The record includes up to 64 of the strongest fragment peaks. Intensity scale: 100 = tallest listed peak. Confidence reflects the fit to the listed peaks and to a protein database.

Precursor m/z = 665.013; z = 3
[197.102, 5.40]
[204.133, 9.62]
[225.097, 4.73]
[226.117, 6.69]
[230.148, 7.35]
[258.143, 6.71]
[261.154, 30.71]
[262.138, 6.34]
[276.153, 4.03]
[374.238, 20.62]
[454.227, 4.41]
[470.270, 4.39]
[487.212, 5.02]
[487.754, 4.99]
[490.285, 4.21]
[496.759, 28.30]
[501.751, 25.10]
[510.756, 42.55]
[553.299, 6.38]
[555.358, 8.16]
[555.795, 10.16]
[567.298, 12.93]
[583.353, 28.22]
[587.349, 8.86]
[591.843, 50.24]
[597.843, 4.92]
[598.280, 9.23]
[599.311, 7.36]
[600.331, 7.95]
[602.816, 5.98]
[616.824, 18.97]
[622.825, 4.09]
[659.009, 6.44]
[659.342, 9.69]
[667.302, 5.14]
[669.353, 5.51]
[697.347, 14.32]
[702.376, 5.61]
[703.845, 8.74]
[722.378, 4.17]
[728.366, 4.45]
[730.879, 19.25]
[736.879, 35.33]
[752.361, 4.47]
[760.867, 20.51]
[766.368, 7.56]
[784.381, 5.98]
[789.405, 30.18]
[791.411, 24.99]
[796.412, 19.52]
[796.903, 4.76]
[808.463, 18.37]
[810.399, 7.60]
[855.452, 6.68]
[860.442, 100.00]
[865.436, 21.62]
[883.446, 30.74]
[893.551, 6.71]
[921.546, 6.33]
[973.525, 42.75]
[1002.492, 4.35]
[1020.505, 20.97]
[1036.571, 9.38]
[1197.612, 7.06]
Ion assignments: y2 (204.133); y3 (261.154); y4 (374.238); y6 (587.349); y7 (702.376); y8 (789.405); y9 (860.442); y10 (973.525); y11++ (555.795); y12 (1197.612); y12++ (599.311); y16++ (791.411); y17++ (855.452); b6 (598.280); b7 (697.347); b8 (796.412); b9 (883.446); b10 (1020.505); b10++ (510.756); b11++ (567.298); b12++ (602.816); b14++ (703.845); b15++ (760.867); b16++ (810.399); b5-H2O++ (226.117); b9-H2O (865.436); b10-H2O (1002.492); b10-H2O++ (501.751); a7 (669.353); precursor-H2O+++ (659.009); precursor-NH3+++ (659.342); internal-SH-CO (197.102); internal-SH (225.097); internal-TK (230.148)
Hits:
- (pyro)-QATKGEVVSHIASDNVLGGK, 99%
Modified residues: cyclisation to pyroglutamate on the N-terminus
Chemical formula: C85H141N25O30
Measured neutral mass: 1992.017 Da

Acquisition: Proteolysis was carried out with trypsin. Recorded with HCD fragmentation (instrument: Orbitrap Fusion Lumos).